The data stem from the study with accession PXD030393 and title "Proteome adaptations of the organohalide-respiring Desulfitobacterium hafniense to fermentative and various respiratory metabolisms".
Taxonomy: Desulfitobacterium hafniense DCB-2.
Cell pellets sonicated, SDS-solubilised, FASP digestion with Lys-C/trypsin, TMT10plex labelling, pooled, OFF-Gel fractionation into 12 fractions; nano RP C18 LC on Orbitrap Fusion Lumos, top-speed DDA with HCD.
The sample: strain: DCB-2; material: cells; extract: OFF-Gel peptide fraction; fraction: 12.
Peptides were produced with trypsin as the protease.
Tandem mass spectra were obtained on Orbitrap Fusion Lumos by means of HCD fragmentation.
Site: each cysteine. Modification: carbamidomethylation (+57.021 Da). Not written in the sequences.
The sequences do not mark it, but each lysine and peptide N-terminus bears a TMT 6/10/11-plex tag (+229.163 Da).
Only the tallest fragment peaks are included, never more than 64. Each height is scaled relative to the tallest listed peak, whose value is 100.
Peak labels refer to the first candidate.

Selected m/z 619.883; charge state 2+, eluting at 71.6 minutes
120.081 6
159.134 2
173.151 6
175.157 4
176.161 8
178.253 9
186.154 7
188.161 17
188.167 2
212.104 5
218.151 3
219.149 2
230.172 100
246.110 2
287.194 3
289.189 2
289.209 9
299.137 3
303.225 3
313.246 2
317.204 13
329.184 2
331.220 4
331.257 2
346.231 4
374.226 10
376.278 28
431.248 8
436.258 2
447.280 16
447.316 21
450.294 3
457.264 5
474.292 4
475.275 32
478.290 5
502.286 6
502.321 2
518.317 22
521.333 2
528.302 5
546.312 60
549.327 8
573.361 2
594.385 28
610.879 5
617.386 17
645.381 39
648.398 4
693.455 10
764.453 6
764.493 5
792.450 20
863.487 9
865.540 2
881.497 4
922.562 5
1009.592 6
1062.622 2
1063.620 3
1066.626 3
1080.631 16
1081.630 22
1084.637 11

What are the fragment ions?
- y1 +K, 376.278
- y2 +A, 447.316
- y3 +F, 594.385
- y4 +V, 693.455
- y5 +A, 764.493
- y6 +T, 865.540
- y7 +G, 922.562
- b1 +S, 317.204
- b2 +G, 374.226
- b3 +T, 475.275
- b4 +A, 546.312
- b5 +V, 645.381
- b6 +F, 792.450
- b7 +A, 863.487
- b3-H2O, 457.264
- b4-H2O, 528.302
- a1, 289.209
- a2, 346.231
- a3, 447.280
- a4, 518.317
- a5, 617.386
- a6, 764.453
- parent-H2O^2, 610.879
- internal GTAV, 329.184
- imm(F), 120.081
- whole tag, 230.172

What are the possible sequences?
SGTAVFAK 99%

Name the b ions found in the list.
b1, b2, b3, b4, b5, b6 and b7.

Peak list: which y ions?
y1, y2, y3, y4, y5, y6 and y7.